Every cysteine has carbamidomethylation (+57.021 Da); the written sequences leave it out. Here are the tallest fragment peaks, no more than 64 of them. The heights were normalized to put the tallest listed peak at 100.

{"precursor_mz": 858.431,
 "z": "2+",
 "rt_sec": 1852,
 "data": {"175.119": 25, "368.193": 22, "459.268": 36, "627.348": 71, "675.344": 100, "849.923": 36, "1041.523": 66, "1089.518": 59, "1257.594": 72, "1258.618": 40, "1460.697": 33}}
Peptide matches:
  VRELEGEVESEQK(fo)R (prob. 40%)
Precursor neutral mass: 1714.847 Da
What each peak is:
* 175.119 = y1
* 368.193 = b3-NH3
* 459.268 = y3
* 627.348 = b5
* 675.344 = y5
* 849.923 = prec-NH3++
* 1041.523 = b9
* 1089.518 = y9
* 1257.594 = b11
* 1460.697 = y12

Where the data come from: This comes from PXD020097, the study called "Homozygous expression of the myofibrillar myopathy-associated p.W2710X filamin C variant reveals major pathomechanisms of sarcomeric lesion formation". The material is from Mus musculus. Proteins were proteolysed with trypsin. Instrument | Q Exactive.